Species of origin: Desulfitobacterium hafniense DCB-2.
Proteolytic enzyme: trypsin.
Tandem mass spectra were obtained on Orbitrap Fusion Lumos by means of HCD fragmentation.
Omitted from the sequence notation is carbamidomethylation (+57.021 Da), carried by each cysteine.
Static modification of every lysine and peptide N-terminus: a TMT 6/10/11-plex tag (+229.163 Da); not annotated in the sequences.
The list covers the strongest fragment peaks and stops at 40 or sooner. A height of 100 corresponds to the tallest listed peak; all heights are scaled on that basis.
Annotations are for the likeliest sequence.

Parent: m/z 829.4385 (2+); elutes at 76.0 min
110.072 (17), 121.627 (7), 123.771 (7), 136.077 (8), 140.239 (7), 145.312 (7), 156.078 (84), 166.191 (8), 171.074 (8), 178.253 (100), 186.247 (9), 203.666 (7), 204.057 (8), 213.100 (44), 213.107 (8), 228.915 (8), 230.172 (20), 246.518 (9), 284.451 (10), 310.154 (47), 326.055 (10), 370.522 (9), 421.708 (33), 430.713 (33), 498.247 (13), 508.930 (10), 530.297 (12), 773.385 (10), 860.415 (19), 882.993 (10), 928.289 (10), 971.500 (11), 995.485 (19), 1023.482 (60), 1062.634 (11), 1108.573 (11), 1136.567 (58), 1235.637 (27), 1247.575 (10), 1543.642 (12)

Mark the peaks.
immonium H 110.072; immonium Y 136.077; y1 156.078; y2 213.100; cleaved tag 230.172; y3 310.154; b2 530.297; b4 773.385; b5 860.415; a6 995.485; b6 1023.482; a7 1108.573; b7 1136.567; b8 1235.637

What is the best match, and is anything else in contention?
YHENSYIVIPGH (confident, 99%)

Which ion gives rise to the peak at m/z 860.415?
m/z 860.415 is identified as b5, representing the first 5 residues (YHENS), charge 1+.

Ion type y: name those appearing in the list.
y1, y2 and y3.

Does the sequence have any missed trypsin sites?
Count: 0.